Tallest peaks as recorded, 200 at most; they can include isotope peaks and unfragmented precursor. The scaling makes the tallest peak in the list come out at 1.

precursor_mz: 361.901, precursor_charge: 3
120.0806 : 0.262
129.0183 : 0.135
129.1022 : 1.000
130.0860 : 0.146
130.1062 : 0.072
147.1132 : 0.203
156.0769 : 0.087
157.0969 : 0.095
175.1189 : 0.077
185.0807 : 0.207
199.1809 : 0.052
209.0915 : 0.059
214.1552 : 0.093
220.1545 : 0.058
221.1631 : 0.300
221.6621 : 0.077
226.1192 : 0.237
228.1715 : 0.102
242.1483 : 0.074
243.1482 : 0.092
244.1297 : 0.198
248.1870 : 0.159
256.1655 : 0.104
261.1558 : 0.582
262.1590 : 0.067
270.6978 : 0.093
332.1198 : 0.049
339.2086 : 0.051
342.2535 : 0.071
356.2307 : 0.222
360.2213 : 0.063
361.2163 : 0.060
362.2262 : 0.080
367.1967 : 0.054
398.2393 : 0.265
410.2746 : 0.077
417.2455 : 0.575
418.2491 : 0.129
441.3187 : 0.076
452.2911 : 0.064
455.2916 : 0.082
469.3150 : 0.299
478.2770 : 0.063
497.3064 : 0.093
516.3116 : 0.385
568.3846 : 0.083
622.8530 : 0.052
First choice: VKQIVVGVNK (99%)
Elemental formula: C49H90N14O13
Explained intensity: 62%
Cleavages seen: 8 of 9
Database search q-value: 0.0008
Specificity: one end was not made by the enzyme
Identified fragments:
129.1022,y1-H2O
261.1558,y2
417.2455,y4
516.3116,y5
469.3150,b4
356.2307,b3
147.1132,y1
244.1297,y2-NH3
130.0860,y1-NH3
418.2491,y4 iso1
256.1655,VVG internal
228.1715,b2
157.0969,VG internal
214.1552,QI-CO internal
568.3846,b5
441.3187,a4
242.1483,QI internal
130.1062,y1-H2O iso1
262.1590,y2 iso1
452.2911,b4-NH3
360.2213,y3
339.2086,b3-NH3

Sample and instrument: Recorded for this sample: organism: Plasmodium falciparum. Proteins were digested with trypsin. The technique used to fragment the peptides was HCD.